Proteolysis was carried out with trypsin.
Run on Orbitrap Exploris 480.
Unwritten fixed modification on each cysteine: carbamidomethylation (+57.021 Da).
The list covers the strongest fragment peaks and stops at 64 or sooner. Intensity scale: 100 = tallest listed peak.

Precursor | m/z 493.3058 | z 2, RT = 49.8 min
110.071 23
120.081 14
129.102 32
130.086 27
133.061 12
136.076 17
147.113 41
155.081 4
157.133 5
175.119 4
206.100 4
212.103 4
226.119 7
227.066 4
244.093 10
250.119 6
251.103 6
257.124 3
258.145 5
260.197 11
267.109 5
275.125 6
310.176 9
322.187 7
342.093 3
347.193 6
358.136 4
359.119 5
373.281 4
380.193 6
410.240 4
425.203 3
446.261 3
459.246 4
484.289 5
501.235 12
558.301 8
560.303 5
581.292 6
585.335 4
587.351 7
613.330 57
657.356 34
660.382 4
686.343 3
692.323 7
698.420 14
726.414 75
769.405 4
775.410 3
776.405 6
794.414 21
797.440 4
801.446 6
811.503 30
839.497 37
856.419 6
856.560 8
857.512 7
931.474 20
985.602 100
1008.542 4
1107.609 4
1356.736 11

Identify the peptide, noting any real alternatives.
ERVVELLK
Certainty: 0.98

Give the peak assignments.
y1 at 147.113, y2 at 260.197, y3 at 373.281, y7 at 856.560, b4 at 484.289, b5 at 613.330, b6 at 726.414, b7 at 839.497, y1-H2O at 129.102, y1-NH3 at 130.086, a5 at 585.335, a6 at 698.420, a7 at 811.503, prec at 985.602
Likely co-fragmented peptide: DQNYPGAIAIHHPNVAEK/4 at m/z 494.25, with b2 at 244.093, y3 at 347.193, b3 at 358.136, y4 at 446.261, y5 at 560.303, y6 at 657.356, y7 at 794.414, y8 at 931.474, y13 at 1356.736